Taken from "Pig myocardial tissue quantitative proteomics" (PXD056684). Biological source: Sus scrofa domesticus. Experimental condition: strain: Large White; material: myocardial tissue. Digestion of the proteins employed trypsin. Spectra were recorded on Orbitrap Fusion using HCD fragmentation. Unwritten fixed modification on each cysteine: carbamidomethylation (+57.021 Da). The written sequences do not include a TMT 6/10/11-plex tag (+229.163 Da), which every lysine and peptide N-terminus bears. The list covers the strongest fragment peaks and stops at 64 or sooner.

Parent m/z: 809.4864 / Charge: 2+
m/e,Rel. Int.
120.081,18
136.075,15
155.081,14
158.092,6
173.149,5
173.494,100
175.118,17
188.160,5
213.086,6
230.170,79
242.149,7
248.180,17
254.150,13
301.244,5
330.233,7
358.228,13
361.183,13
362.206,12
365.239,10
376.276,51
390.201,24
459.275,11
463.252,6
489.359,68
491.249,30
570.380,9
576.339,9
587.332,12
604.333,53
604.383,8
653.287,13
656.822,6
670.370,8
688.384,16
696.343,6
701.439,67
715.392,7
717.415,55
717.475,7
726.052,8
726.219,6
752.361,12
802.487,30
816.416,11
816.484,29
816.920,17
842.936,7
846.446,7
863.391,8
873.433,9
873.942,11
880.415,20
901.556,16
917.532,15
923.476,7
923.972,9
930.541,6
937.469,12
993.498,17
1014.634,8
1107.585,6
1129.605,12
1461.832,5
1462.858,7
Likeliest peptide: CTLLVTPDLK
Estimated confidence: almost certain
Chemical formula: C67[13C]8H130N14[15N]2O20S | Calculated mass: 1616.9577 Da | Matched intensity: 51% | Cleavages seen: 9 of 9
What each peak is: 376.276 -> y1 | 489.359 -> y2 | 604.383 -> y3 | 701.439 -> y4 | 802.487 -> y5 | 901.556 -> y6 | 1014.634 -> y7 | 390.201 -> b1 | 491.249 -> b2 | 604.333 -> b3 | 717.415 -> b4 | 816.484 -> b5 | 917.532 -> b6 | 1129.605 -> b8 | 362.206 -> a1 | 463.252 -> a2 | 576.339 -> a3 | 213.086 -> internal PD | 230.170 -> cleaved tag